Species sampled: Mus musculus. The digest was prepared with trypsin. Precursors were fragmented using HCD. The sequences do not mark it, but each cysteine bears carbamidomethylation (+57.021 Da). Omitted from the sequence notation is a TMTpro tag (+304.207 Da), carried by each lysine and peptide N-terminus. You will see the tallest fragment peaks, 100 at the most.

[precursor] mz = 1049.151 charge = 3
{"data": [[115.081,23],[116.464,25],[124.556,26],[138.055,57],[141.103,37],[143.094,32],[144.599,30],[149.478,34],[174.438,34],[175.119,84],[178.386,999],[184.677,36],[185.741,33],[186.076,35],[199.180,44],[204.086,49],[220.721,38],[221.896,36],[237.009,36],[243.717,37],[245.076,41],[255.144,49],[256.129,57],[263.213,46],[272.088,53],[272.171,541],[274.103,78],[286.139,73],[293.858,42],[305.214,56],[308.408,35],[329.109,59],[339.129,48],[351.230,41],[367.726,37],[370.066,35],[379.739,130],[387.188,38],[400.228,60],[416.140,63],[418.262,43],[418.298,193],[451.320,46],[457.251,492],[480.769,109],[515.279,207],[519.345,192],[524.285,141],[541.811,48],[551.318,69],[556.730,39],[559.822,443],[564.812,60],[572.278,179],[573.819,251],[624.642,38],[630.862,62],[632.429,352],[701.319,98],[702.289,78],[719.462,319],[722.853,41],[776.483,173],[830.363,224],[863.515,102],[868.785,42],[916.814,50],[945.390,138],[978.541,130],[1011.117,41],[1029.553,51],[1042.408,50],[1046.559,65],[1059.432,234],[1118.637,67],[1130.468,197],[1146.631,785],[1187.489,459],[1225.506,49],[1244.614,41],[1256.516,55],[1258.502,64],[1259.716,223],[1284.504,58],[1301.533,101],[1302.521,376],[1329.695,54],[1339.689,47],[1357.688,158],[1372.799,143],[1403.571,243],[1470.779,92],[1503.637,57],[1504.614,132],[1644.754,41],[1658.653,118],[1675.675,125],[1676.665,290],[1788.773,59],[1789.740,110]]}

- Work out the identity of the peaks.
  y1 +R 175.12; y2 +P 272.17; y3 +Q 400.23; y4 +G 457.25; y5 +D 572.28; y6 +E 701.32; y7 +E 830.36; y8 +D 945.39; y9 +N 1059.43; y10 +A 1130.47; y11 +G 1187.49; y12 +N 1301.53; y14 +TT 1503.64; y16 +GD 1675.68; y17 +L 1788.77; b1 +L 418.30; b2 +T 519.35; b3 +L 632.43; b4 +S 719.46; b5 +G 776.48; b6 +S 863.52; b7 +D 978.54; b9 +S[+79.9663]V 1244.61; b10 +I 1357.69; b11 +L 1470.78; y2-17 255.14; y9-17 1042.41; y10-18^2 556.73; y12-17 1284.50; y16-17 1658.65; b9-98 1146.63; b10-98 1259.72; b10-18 1339.69; b11-98 1372.80; a10 1329.70; int. DE 245.08; int. GDT 274.10; int. LGD 286.14; int. SDS[+79.9663] 370.07; int. LGDT 387.19; tag ion 305.21

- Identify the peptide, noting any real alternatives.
  LTLSGSDS[+79.9663]VILGDTTNGANDEEDGQPR (fairly confident, 95%)

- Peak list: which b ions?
  b1, b2, b3, b4, b5, b6, b7, b9, b10 and b11.

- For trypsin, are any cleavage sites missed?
  No.

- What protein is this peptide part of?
  Serine incorporator 3 (Serinc3, Q9QZI9), residues 364 to 390.

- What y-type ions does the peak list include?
  y1, y2, y3, y4, y5, y6, y7, y8, y9, y10, y11, y12, y14, y16 and y17.